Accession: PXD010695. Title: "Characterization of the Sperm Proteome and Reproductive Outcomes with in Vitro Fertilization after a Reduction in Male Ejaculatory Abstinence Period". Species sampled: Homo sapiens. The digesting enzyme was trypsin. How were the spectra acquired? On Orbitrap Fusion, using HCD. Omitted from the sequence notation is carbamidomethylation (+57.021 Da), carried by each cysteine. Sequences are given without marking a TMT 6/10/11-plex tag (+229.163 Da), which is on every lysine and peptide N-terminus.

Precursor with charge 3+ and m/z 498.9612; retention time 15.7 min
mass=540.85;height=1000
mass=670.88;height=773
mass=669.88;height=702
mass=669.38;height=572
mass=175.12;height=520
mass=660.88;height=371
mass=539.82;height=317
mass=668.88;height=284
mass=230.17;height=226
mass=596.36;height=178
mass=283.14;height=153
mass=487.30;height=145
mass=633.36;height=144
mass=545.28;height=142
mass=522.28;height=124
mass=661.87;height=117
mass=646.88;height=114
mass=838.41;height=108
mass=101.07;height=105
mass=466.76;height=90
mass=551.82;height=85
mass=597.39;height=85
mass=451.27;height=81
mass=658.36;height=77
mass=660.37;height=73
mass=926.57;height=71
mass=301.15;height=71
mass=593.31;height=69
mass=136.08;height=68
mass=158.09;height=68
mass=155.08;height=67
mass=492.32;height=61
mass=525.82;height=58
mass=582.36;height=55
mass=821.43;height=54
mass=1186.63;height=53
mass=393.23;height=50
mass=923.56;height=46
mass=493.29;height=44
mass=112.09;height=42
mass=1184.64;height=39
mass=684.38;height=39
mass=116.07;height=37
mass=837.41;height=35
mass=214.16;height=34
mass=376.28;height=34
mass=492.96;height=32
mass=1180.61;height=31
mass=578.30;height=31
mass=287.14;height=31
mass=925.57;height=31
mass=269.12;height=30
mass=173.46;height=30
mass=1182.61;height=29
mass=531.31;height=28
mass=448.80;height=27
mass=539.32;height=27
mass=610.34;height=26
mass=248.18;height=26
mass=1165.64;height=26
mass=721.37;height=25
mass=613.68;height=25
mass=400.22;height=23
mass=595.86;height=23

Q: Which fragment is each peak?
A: 101.07: Q immonium, 112.09: R-NH3 immonium, 136.08: Y immonium, 158.09: y1-NH3, 175.12: y1, 230.17: intact tag, 287.14: y2-NH3, 393.23: b1, 400.22: y3-NH3, 487.30: y6++, 492.96: precursor-H2O+++, 493.29: precursor-NH3+++, 522.28: b2, 531.31: b5-NH3++, 539.82: b5++, 551.82: y7++, 593.31: b3, 596.36: b6++, 660.88: b7++, 721.37: b4

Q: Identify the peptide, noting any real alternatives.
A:
* YEAQKLER: near certain, 99%

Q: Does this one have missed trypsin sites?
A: 1; cleavage was missed after K5.